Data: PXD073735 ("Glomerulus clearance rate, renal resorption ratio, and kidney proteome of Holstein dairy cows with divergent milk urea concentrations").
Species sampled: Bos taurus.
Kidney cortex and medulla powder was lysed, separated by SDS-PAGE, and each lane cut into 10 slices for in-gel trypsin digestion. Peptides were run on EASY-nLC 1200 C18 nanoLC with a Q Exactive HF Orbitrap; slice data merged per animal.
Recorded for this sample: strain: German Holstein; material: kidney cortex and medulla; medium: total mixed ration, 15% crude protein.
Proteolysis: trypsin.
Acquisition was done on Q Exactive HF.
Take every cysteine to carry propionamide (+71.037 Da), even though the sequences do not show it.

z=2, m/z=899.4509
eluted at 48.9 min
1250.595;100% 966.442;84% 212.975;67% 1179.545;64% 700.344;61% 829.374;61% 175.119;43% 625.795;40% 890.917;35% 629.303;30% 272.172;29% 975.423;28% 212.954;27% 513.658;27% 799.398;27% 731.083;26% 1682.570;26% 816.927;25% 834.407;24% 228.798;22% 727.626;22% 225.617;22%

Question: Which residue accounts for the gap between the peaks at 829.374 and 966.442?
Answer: Difference 137.068, in line with histidine (H) (residue mass 137.059).

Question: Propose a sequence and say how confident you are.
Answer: LSSFLANVHEAYYQR 0.99

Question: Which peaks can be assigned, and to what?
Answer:
* 175.12 = y1
* 625.80 = y10^2
* 629.30 = y4
* 700.34 = y5
* 799.40 = y13^2
* 829.37 = y6
* 834.41 = y14-17^2
* 966.44 = y7
* 1179.55 = y9
* 1250.60 = y10

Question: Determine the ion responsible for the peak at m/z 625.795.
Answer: m/z 625.795 is assigned as y10^2, that is, the last 10 residues (ANVHEAYYQR), charge 2+.

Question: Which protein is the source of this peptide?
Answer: N-acetylgalactosamine kinase (GALK2, A0AAA9SZH8), residues 450 to 464.

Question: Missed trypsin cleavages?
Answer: No site was missed.